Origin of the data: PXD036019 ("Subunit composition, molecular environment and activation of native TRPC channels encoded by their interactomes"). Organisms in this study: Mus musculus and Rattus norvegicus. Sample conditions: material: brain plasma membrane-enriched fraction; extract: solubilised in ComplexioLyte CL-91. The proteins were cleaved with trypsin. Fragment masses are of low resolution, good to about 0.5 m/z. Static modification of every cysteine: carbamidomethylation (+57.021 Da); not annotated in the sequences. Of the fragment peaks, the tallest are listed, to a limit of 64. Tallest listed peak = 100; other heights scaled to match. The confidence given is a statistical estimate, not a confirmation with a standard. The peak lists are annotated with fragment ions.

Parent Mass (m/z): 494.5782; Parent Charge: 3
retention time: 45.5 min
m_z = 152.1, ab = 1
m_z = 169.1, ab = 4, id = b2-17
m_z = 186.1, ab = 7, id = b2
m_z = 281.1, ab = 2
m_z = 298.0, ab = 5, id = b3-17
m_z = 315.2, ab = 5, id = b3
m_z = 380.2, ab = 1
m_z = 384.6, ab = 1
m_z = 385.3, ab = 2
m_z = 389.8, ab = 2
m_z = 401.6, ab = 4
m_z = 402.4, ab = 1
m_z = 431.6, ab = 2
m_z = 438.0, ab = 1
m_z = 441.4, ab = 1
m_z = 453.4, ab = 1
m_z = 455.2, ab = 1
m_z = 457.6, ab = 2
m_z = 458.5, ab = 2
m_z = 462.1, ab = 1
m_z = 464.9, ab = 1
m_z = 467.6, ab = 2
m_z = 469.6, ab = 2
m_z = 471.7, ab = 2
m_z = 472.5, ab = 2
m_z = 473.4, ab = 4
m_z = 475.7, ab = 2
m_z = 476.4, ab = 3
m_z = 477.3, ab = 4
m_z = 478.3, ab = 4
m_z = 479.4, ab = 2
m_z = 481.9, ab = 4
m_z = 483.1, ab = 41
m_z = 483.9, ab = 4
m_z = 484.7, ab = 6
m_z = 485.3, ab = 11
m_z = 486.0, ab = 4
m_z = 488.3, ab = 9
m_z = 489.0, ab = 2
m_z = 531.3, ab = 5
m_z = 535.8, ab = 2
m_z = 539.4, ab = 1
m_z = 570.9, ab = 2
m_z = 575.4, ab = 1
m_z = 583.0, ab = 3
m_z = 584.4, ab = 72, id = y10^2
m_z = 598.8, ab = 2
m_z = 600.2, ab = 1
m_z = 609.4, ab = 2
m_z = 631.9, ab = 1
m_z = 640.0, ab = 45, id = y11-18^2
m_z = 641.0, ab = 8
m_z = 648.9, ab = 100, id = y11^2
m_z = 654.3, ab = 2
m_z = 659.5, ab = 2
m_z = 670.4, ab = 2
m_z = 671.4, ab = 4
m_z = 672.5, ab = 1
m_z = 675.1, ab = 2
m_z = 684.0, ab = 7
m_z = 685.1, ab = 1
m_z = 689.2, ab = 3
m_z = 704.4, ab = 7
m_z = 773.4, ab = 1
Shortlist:
- GQEPDTSLLEQHK, 99%
Modifications: none
Molecular formula: C62H100N18O24
Calculated mass: 1480.7158 Da
Error: -2.0 ppm
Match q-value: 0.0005
Protein match: Pre-B-cell leukemia transcription factor-interacting protein 1 (Pbxip1, A2VD12)
Residues: 369-381
Stretches of unproven order: G1-Q2, P4-K13